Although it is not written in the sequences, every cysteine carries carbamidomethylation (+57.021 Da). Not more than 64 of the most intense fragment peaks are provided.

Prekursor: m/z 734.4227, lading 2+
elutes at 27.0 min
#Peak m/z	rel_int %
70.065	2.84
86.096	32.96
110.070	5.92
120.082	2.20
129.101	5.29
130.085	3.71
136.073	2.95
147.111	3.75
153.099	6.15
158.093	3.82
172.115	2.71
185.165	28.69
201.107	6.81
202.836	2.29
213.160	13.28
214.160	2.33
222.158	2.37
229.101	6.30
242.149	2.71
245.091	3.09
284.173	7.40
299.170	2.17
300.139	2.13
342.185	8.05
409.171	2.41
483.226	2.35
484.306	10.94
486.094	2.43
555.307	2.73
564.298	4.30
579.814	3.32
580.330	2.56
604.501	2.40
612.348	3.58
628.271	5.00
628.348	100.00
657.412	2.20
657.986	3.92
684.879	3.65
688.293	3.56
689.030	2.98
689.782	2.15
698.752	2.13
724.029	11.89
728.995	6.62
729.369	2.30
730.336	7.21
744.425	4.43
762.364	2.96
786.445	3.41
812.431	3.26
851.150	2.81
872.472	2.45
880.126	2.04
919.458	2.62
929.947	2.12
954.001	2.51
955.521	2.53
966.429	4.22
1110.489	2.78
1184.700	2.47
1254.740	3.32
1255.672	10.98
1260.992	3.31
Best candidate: VIPMLQEFIIHK 0.99
Monoisotopic mass: 1466.8319 Da
Precursor mass error: -0.7 ppm
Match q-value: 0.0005
Residues the ladder does not order: M4-Q6, F8-I10
Ion assignments: 70.065 P immonium | 86.096 L/I immonium | 110.070 H immonium | 120.082 F immonium | 129.101 y1-H2O+ | 130.085 y1-NH3+ | 147.111 y1+ | 185.165 a2+ | 213.160 b2+ | 229.101 internal PM | 242.149 internal LQ | 284.173 y2+ | 342.185 internal IPM | 579.814 y9++ | 628.348 y10++ | 657.412 y5+ | 684.879 y11++ | 786.445 y6+ | 1255.672 y10+

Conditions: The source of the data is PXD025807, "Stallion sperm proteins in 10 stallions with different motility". The material is from Equus caballus. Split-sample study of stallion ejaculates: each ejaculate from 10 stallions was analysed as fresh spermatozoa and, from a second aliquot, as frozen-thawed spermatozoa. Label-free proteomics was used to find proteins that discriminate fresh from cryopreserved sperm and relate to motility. Sample details: material: spermatozoa; method: reversed-phase UHPLC, positive ESI, Q-TOF, auto MS/MS, label-free. The protein sample was treated with trypsin for digestion. Fragment ions were generated by CID.